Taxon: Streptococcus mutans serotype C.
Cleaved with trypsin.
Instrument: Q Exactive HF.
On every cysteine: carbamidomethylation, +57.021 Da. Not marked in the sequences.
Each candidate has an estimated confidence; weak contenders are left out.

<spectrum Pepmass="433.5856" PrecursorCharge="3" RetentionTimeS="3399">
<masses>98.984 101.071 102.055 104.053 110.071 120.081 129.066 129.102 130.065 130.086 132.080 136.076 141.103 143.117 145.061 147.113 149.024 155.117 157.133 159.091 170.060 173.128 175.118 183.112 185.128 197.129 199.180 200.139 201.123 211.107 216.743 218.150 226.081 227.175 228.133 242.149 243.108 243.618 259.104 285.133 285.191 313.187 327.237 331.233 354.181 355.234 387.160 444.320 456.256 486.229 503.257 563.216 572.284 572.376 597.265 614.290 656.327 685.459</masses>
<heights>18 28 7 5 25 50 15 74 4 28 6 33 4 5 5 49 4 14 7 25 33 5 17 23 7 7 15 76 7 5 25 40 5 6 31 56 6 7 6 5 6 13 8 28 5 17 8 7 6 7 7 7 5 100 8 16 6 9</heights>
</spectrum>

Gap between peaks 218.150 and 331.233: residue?
Gap of 113.083 observed, consistent with residue mass 113.084 for leucine or isoleucine (L/I).

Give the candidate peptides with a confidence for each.
1) NLSGNQIGAIIAK 99%

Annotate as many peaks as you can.
147.113 = y1+; 218.150 = y2+; 331.233 = y3+; 444.320 = y4+; 572.376 = y6+; 685.459 = y7+; 228.133 = b2+; 486.229 = b5+; 614.290 = b6+; 129.102 = y1-H2O+; 130.086 = y1-NH3+; 201.123 = y2-NH3+; 211.107 = b2-NH3+; 354.181 = b4-H2O+; 597.265 = b6-NH3+; 200.139 = a2+; 242.149 = IGA internal; 259.104 = SGN internal; 355.234 = IGAI internal; 387.160 = SGNQ internal; 101.071 = immonium Q